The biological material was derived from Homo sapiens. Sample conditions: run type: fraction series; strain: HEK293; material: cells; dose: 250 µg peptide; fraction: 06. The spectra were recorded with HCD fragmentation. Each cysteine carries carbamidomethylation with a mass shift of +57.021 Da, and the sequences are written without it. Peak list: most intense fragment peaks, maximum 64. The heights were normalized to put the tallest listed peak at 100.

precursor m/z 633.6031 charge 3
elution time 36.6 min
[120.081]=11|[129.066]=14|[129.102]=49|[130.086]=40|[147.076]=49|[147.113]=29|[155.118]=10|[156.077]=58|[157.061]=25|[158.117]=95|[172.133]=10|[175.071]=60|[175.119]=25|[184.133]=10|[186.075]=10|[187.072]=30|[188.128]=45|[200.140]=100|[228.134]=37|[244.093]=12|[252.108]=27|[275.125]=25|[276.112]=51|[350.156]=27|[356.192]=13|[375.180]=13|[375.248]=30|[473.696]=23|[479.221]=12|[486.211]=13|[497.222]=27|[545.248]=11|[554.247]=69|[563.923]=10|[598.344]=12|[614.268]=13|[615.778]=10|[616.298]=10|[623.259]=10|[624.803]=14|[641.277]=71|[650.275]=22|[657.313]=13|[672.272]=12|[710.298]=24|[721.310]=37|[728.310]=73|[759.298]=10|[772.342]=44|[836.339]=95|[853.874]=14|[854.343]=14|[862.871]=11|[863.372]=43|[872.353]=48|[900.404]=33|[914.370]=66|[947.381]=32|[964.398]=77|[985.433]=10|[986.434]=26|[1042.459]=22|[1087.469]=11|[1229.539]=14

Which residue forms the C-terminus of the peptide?
Histidine, i.e. H.

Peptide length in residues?
Peptide length = 20 residues.

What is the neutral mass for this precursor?
1897.787 Da, which is the difference m/z − 1.00728 multiplied by 3.

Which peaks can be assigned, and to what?
156.077: y1
350.156: y3
497.222: y4
554.247: y5
641.277: y6
914.370: y9
862.871: y18++
175.071: b2
872.353: b10
985.433: b11
1042.459: b12
275.125: y2-H2O
853.874: y18-H2O++
157.061: b2-H2O
244.093: b3-H2O
854.343: b10-H2O
863.372: b19-H2O++
147.076: a2
228.134: int. GLG
120.081: imm. F

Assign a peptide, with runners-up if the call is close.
{"SSSSGQHGSGLGESSGFGHH": "almost certain"}

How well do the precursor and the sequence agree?
Taking 633.6053 as the calculated m/z, the error equals -3.4 ppm.

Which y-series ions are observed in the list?
y1, y3, y4, y5, y6, y9 and y18.

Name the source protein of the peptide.
Hornerin (HRNR, Q86YZ3), residues 1151 to 1170.

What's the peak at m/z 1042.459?
The signal at m/z 1042.459 corresponds to b12, namely the first 12 residues (SSSSGQHGSGLG), charge 1+.